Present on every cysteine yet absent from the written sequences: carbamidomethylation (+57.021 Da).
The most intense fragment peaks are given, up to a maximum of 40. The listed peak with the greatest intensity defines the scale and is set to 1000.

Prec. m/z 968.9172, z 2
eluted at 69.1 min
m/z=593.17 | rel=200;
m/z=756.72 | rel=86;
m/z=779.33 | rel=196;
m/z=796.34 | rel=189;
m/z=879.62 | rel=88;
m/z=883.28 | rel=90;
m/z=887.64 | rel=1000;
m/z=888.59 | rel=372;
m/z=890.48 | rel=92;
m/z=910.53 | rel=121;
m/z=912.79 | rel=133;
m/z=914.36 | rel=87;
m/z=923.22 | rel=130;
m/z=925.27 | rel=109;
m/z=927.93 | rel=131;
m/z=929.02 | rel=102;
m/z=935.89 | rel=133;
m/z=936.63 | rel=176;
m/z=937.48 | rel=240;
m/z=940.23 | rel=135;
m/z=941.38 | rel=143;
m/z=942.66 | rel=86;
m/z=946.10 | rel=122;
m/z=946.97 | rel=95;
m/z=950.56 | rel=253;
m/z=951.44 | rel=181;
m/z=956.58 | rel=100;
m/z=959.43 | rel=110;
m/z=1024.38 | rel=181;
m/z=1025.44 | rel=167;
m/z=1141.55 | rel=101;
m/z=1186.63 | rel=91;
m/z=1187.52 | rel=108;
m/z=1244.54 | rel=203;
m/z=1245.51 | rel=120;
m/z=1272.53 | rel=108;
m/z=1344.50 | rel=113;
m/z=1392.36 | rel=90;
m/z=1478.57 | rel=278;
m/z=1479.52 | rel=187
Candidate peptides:
1. ACLISM(+15.99)GYN(+0.98)MGEAEFAR | toss-up, 55%
Peak identities: 593.17 = y5+; 779.33 = y7+; 910.53 = y8+; 1025.44 = y9+; 1187.52 = a11+; 1245.51 = y11+; 1344.50 = b12+

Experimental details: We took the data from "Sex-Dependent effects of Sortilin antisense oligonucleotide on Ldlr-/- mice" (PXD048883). This sample is of Mus musculus origin. The sample: material: aortic arch; genotype: Ldlr knockout; medium: high-fat diet; time: 15 weeks of treatment; treatment: control antisense oligonucleotide (ASO-CT). The peptides result from digestion with trypsin. MS instrument: Orbitrap Fusion Lumos | fragmentation: CID. The fragment scans are low resolution (about ±0.5 m/z).